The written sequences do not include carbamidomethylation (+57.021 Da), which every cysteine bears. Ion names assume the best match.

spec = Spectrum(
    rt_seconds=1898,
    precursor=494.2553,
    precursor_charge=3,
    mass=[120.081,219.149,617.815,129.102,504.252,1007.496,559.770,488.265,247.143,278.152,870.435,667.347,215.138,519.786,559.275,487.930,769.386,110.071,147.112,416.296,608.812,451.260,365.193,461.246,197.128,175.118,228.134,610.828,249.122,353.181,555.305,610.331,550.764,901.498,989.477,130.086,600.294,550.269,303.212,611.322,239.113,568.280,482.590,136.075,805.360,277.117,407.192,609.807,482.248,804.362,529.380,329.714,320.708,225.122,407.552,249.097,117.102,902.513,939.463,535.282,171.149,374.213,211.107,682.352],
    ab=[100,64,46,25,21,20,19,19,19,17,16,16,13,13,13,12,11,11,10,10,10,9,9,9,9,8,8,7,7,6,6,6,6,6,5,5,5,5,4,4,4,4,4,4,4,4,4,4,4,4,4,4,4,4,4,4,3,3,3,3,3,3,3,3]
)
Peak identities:
mz,ion
110.071,immonium H
120.081,immonium F
129.102,y1-H2O
130.086,y1-NH3
147.112,y1
219.149,a2
228.134,int VQ
239.113,int HT
247.143,b2
278.152,y2
365.193,int VQH
407.192,y3
504.252,y8++
535.282,y4
559.275,y9-H2O++
559.770,y9-NH3++
568.280,y9++
608.812,y10-H2O++
611.322,b5
617.815,y10++
667.347,y11++
682.352,y5
769.386,y6
870.435,y7
989.477,y8-H2O
1007.496,y8
Shortlist:
#1 FVVQHTSFKEMK (confident, 99%)
Formula: C68H105N17O18S; Matched intensity: 67%; Cleavages seen: 11 of 11; Observed mass: 1479.744 Da

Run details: In terms of species, the sample is from Homo sapiens. Fragmented by HCD.